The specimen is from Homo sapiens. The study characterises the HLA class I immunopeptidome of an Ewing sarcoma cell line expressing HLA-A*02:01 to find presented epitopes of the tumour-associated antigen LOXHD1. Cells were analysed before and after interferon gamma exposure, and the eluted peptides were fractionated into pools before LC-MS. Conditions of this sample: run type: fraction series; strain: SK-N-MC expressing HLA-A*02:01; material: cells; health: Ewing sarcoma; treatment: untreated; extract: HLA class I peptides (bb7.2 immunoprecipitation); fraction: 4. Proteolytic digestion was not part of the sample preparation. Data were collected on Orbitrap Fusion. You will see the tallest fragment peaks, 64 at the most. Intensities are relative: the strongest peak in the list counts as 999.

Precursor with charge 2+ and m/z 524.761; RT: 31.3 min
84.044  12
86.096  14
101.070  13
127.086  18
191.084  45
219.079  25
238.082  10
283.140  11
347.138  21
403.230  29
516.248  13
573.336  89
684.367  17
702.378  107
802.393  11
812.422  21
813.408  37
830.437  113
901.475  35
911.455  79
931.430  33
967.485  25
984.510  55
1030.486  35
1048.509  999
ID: M[Oxidation]AQEGLREV
Probability correct: 0.99
Other contenders: none
Calculated monoisotopic mass: 1047.5019 Da; Matched intensity: 88%; Cleavages seen: 7 of 8; Protein: Nck-associated protein 1-like (NCKAP1L, P55160); Location: 920-928; Protein's organism: Homo sapiens; Measured neutral mass: 1047.507 Da
Annotated peaks:
ion	m/z
y3+	403.23
y5+	573.34
y6+	702.38
y7+	830.44
y8+	901.48
b2+	219.08
b3+	347.14
b7+	802.39
b8+	931.43
y6-H2O+	684.37
y7-H2O+	812.42
y7-NH3+	813.41
b3-CH4SO+	283.14
a2+	191.08
parent-NH3++	516.25
parent+	1048.51
imm. E-H2O	84.04
imm. L/I	86.10
imm. Q	101.07